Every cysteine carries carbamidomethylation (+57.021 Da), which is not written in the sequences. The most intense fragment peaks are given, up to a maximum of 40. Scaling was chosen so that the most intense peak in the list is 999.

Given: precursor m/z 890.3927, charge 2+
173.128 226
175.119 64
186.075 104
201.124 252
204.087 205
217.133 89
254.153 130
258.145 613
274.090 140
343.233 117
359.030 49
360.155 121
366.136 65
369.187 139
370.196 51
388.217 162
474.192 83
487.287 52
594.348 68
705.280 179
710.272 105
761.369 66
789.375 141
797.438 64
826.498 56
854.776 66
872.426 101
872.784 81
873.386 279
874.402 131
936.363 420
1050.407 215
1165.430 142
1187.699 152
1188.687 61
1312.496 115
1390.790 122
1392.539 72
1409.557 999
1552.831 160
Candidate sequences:
* SIGIPFDNPECSCQR: 99%
Modifications: only the fixed ones; Theoretical neutral mass: 1778.7716 Da; Mass error: -0.4 ppm; Bond coverage: 9 of 14; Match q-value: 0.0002; Measured neutral mass: 1778.771 Da
Annotation:
- 175.12: y1
- 710.27: y5
- 936.36: y7
- 1050.41: y8
- 1165.43: y9
- 1312.50: y10
- 1409.56: y11
- 705.28: y11(2+)
- 201.12: b2
- 258.15: b3
- 1392.54: y11-NH3
- 173.13: a2
- 360.16: int(PFD)

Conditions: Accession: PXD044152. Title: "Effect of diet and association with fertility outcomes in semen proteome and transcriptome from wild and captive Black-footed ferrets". Sampled organism(s): Mustela nigripes. Experimental condition: material: semen (pooled by diet group); method: C18 nanoLC 60 min, Orbitrap Exploris 480, data-dependent acquisition. The protease here was trypsin.